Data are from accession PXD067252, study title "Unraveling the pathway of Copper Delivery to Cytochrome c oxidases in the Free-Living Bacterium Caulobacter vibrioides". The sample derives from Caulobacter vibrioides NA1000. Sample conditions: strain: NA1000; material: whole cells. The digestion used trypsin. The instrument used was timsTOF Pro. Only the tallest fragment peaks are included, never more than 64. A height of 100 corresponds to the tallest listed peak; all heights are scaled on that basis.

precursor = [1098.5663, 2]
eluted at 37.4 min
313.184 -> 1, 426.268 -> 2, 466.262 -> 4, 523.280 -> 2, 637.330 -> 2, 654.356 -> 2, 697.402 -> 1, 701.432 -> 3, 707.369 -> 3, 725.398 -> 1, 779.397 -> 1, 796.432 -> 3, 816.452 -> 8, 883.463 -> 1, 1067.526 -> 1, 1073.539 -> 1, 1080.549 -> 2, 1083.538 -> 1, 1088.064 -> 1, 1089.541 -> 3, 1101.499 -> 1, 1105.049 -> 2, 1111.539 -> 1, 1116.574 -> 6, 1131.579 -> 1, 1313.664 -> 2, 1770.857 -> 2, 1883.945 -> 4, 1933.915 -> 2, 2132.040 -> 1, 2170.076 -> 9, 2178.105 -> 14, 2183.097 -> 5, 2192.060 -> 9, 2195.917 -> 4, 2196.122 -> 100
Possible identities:
* QLALGGGGAASGPEDVN(+0.98)GTALIAR: 90%
Modified residues: deamidation on N17
Calculated monoisotopic mass: 2195.1182 Da
Precursor mass error: -0.1 ppm
Share of listed intensity explained: 70%
Bond coverage: 8 of 23
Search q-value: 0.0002
From protein: Alanine--tRNA ligase (alaS, Q9A5C1)
Residues whose order the peaks leave open: Q1-A3, G12-V16, G18-R24
Assigned peaks:
- b3, 313.18
- b4, 426.27
- b5-17, 466.26
- b6-17, 523.28
- b8-17, 637.33
- b8, 654.36
- a9, 697.40
- y7, 701.43
- b9-18, 707.37
- b9, 725.40
- b10-17, 779.40
- b10, 796.43
- y8, 816.45
- b11, 883.46
- p-18^2, 1089.54
- y13, 1313.66
- y20, 1770.86
- y21, 1883.95
- b22-17, 1933.92
- p, 2196.12